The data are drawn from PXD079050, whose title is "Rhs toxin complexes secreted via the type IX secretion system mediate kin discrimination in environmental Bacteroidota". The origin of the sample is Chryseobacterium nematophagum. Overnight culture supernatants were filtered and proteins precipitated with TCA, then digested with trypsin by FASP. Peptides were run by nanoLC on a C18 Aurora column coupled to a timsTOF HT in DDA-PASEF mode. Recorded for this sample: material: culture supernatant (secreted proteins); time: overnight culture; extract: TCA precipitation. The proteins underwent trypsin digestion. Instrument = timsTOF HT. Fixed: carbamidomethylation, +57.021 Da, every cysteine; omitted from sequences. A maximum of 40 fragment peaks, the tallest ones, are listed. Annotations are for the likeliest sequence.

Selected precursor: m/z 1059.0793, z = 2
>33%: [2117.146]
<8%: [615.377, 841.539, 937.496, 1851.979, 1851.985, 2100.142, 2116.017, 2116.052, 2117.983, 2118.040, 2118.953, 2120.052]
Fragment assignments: 1851.985 = y16 | 615.377 = b5 | 841.539 = b7 +LL | 937.496 = b16++ | 2117.146 = p
Candidate: HKHVILLDDEGNEFILPK
Assignment confidence: tentative
Measured neutral mass: 2116.144 Da